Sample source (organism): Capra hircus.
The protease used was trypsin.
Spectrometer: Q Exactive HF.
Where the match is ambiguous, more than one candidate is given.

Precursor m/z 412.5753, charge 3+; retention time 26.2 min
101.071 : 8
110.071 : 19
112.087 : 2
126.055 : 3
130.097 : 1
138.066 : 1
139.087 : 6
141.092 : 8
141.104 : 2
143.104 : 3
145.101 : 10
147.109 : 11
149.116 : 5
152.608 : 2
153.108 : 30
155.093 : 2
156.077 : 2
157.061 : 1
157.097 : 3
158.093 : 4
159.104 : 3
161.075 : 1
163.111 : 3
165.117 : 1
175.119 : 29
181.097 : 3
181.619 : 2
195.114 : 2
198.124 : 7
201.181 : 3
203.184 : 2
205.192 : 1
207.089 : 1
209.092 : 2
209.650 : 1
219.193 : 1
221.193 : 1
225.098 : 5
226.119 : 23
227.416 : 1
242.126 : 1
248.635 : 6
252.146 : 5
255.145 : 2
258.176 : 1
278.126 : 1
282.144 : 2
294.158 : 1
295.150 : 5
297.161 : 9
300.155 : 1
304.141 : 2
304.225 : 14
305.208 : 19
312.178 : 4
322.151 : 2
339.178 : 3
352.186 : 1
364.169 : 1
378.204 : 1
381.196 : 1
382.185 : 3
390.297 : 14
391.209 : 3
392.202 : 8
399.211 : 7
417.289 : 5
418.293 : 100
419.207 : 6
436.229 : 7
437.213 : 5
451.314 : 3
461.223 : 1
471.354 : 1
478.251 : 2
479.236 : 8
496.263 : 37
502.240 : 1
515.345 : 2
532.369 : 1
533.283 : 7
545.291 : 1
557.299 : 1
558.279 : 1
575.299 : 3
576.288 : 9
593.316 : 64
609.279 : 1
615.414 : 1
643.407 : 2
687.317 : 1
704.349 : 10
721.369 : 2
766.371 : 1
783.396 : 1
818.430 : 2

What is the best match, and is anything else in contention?
[iTRAQ8plex]-LPQPPSHR 99%

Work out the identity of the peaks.
Imm-Q = 101.071, Imm-H = 110.071, Imm-R-NH3 = 112.087, y1-NH3 = 158.093, y1 = 175.119, int. PP = 195.114, int. PQ-CO = 198.124, int. SH-H2O = 207.089, int. SH = 225.098, int. PQ = 226.119, y4^2 = 248.635, int. PPS = 282.144, y2-NH3 = 295.150, y5^2 = 297.161, int. PSH-H2O = 304.141, y2 = 312.178, int. PSH = 322.151, y6-H2O^2 = 352.186, y3-H2O = 381.196, y3-NH3 = 382.185, a1 = 390.297, y3 = 399.211, b1 = 418.293, int. PPSH = 419.207, y4-H2O = 478.251, y4-NH3 = 479.236, y4 = 496.263, b2 = 515.345, y5-H2O = 575.299, y5-NH3 = 576.288, y5 = 593.316, a3 = 615.414, b3 = 643.407, y6-NH3 = 704.349, y6 = 721.369, y7 = 818.430

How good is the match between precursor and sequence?
From the calculated m/z, 412.5769, an error of -3.9 ppm follows.

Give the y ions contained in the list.
y1, y2, y3, y4, y5, y6 and y7.